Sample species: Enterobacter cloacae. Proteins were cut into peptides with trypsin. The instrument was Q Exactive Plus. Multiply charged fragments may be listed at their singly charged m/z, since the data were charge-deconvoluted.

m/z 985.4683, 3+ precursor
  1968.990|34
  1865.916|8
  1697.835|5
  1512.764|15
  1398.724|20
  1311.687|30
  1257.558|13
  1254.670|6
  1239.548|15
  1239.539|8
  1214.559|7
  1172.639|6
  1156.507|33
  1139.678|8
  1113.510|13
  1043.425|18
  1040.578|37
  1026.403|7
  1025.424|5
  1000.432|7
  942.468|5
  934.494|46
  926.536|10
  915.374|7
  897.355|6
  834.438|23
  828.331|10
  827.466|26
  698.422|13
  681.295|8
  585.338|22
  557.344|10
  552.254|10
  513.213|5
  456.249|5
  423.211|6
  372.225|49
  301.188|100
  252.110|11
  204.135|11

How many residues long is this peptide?
Its length is 27 residues.

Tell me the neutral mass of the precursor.
Mass (neutral) 2953.383 Da, computed as (m/z − 1.00728) × 3.

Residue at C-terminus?
Lysine (K)

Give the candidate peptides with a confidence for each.
NHK[Carbamyl]EEM[Oxidation]SQLTGQNSGDVNVEINVAPGK - highly likely, 90%

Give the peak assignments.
{"204.14": "y2", "252.11": "b2", "301.19": "y3", "372.23": "y4", "423.21": "b3", "456.25": "NVEI internal", "513.21": "b8-18^2", "552.25": "b4", "585.34": "y6", "681.30": "b5", "698.42": "y7", "827.47": "y8", "828.33": "b6", "897.36": "b7-18", "915.37": "b7", "926.54": "y9", "1025.42": "b8-18", "1026.40": "b8-17", "1040.58": "y10", "1043.43": "b8", "1156.51": "b9", "1239.54": "b10-18", "1254.67": "y12", "1257.56": "b10", "1311.69": "y13", "1398.72": "y14", "1512.76": "y15", "1697.84": "y17"}